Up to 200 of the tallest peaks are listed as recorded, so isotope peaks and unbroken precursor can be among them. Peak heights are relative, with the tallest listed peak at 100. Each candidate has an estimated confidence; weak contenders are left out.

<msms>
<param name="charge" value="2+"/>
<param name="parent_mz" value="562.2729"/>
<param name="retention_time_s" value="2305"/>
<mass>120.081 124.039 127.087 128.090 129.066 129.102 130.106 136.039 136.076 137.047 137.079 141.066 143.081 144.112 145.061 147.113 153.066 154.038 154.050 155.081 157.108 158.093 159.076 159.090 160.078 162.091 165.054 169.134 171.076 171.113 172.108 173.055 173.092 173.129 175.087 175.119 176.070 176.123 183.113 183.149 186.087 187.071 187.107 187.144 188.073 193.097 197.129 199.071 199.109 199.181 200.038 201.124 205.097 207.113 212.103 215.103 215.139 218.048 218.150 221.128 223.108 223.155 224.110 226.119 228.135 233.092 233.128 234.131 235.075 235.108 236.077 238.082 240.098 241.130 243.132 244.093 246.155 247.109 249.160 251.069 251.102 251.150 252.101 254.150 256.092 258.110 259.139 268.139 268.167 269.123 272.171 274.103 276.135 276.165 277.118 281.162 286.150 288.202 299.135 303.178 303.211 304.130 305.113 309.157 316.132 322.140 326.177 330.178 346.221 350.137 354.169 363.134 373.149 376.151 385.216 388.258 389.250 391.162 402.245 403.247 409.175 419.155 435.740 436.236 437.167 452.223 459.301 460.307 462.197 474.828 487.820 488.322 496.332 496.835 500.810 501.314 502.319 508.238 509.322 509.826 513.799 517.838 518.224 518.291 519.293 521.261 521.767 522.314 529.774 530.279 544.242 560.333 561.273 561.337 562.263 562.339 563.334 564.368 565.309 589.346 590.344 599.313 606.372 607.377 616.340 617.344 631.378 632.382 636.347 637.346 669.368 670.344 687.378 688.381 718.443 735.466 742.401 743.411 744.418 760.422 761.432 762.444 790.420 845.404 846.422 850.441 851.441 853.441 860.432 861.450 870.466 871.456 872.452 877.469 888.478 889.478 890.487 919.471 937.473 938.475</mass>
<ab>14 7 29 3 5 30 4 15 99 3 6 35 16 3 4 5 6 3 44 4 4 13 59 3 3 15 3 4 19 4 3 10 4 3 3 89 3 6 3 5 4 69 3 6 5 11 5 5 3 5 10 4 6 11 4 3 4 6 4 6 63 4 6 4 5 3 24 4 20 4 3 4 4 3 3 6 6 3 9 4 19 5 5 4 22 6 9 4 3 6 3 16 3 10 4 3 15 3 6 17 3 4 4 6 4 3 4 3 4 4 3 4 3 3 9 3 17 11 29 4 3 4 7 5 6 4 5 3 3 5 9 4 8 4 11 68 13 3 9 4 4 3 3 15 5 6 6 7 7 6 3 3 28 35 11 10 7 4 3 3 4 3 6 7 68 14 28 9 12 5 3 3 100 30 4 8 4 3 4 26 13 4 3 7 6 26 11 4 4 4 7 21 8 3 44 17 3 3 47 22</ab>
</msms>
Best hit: GESYADVVQR (secure)
Modifications: none
Formula: C47H74N14O18
Monoisotopic mass: 1122.5306 Da
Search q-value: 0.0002
Protein: Fructose-2,6-bisphosphatase (PTSG_12869, F2UMA7)
Precursor neutral mass: 1122.531 Da
Fragment assignments:
175.119 → y(1)
303.178 → y(2)
402.245 → y(3)
501.314 → y(4)
616.340 → y(5)
687.378 → y(6)
850.441 → y(7)
937.473 → y(8)
187.071 → b(2)
274.103 → b(3)
437.167 → b(4)
157.108 → y(1)-H2O
158.093 → y(1)-NH3
286.150 → y(2)-NH3
385.216 → y(3)-NH3
599.313 → y(5)-NH3
669.368 → y(6)-H2O
919.471 → y(8)-H2O
256.092 → b(3)-H2O
419.155 → b(4)-H2O
159.076 → a(2)
187.107 → internal DV-CO
207.113 → internal YA-CO
215.103 → internal DV
223.108 → internal SY-CO
228.135 → internal VQ
233.092 → internal SY-H2O
235.108 → internal YA
251.102 → internal SY
304.130 → internal SYA-H2O
322.140 → internal SYA
350.137 → internal YAD
136.076 → immonium Y
137.079 → immonium Y iso1
160.078 → a(2) iso1
176.123 → y(1) iso1
188.073 → b(2) iso1
224.110 → internal SY-CO iso1
403.247 → y(3) iso1
502.319 → y(4) iso1
617.344 → y(5) iso1
688.381 → y(6) iso1
851.441 → y(7) iso1
938.475 → y(8) iso1
Further peaks fit a co-eluting peptide: SM(ox)QELELTR, charge 2, m/z 561.78; its peaks: b(2) 235.075, y(2) 276.165, b(3) 363.134, y(3) 389.250, y(4) 518.291, y(5) 631.378, y(6) 760.422, y(7) 888.478

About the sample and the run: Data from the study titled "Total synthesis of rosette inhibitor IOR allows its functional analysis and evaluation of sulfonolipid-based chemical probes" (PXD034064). Photoaffinity probe (7.5 µM) labelling with UV crosslinking, then click chemistry to biotin-TAMRA. Streptavidin enrichment with on-bead trypsin/Lys-C digestion, or in-gel digestion. Nano-LC on a 50 cm C18 column, DDA on Q Exactive Plus/HF. Proteins were proteolysed with trypsin.